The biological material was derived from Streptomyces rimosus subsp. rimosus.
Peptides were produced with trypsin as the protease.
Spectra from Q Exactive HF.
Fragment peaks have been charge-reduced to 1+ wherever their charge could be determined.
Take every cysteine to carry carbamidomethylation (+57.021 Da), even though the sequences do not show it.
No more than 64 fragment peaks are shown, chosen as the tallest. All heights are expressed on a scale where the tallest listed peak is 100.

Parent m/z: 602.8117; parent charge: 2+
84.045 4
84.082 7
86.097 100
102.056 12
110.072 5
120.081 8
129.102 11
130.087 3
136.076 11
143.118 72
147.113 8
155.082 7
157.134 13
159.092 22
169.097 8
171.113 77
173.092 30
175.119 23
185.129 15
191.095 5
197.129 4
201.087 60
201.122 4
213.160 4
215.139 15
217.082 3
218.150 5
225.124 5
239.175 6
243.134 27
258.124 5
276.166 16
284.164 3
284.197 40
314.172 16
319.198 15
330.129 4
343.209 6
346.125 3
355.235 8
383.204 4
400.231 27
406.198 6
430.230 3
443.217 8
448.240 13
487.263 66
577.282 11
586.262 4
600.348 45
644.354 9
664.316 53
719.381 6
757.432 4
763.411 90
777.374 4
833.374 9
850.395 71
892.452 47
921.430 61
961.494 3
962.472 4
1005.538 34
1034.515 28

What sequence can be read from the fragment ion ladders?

The precursor m/z of 602.8117 at charge 2+ translates to a neutral mass of 1203.609 Da.

Stepping through the y ions from the C-terminus, beginning from water plus a proton (19.018):
y1 147.113: +128.095 = K
y2 218.150: +71.037 = A
y3 319.198: +101.048 = T
y4 448.240: +129.042 = E
y5 577.282: +129.042 = E
y6 664.316: +87.034 = S
y7 850.395: +186.079 = W
y8 921.430: +71.035 = A
y9 1034.515: +113.085 = L/I
Last y ion to whole peptide (MH+): 170.10 = a gap that may be A + V, or G + L/I (this step gives no order)

Here is the b series, read from the N-terminus and starting from a proton (1.007):
b2 171.113: +170.106 = a gap that may be A + V, or G + L/I (this step gives no order)
b3 284.197: +113.084 = L/I
b4 355.235: +71.038 = A

These singly charged ions give only part of the sequence: [170.106]LAWSEETAK. Mass does not tell L from I, so L stands for either.

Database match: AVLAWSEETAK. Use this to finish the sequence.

170.106 = AV (calculated 170.106)
Calculated mass 1203.614 Da; observed 1203.609 Da.

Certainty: secure, 99%
Assignments: y(1) (147.113), y(2) (218.150), y(3) (319.198), y(4) (448.240), y(5) (577.282), y(6) (664.316), y(7) (850.395), y(8) (921.430), y(9) (1034.515), b(2) (171.113), b(3) (284.197), b(4) (355.235), y(1)-H2O (129.102), y(1)-NH3 (130.087), y(2)-NH3 (201.122), y(4)-H2O (430.230), y(7)-NH3 (833.374), a(2) (143.118), internal TA-H2O (155.082), internal LA-CO (157.134), internal TA (173.092), internal LA (185.129), internal VL (213.160), internal SE (217.082), internal AW (258.124), internal SEE (346.125), imm(E-H2O) (84.045), imm(K-NH3) (84.082), imm(L/I) (86.097), imm(E) (102.056), imm(W) (159.092)